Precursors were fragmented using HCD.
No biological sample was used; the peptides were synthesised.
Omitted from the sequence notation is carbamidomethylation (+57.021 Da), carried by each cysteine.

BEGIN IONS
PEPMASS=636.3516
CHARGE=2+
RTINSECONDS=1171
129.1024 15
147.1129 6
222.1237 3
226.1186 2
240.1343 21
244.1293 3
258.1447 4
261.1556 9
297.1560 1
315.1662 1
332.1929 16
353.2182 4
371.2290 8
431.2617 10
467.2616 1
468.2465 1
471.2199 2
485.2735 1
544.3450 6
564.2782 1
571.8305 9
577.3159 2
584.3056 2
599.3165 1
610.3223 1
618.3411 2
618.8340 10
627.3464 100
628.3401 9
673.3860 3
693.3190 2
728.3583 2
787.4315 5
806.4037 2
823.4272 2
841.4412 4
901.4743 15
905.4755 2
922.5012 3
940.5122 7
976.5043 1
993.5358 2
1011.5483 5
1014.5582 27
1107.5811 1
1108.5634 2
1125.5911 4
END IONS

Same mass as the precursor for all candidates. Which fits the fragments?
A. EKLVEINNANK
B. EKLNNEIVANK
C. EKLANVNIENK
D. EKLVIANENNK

It's B: EKLNNEIVANK. Matched b and y ions per candidate: 11 for A, 19 for B, 9 for C and 9 for D.

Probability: 99%
Labelled peaks: 627.35 (precursor-H2O²⁺); 1014.56 (y(9)); 240.13 (b(2)-H2O); 332.19 (y(3)); 129.10 (y(1)-H2O); 901.47 (y(8)); 431.26 (y(4)); 261.16 (y(2)); 571.83 (y(10)²⁺); 371.23 (b(3)); 940.51 (b(8)); 544.35 (y(5)); 147.11 (y(1)); 787.43 (y(7)); 1011.55 (b(9)); 258.14 (b(2)); 353.22 (b(3)-H2O); 841.44 (b(7)); 1125.59 (b(10)); 922.50 (b(8)-H2O); 673.39 (y(6)); 244.13 (y(2)-NH3); 728.36 (b(6)); 993.54 (b(9)-H2O); 823.43 (b(7)-H2O); 471.22 (LNNE internal); 1108.56 (b(10)-NH3); 485.27 (b(4)); 1107.58 (b(10)-H2O); 315.17 (y(3)-NH3); 467.26 (b(4)-H2O); 599.32 (b(5)); 468.25 (b(4)-NH3)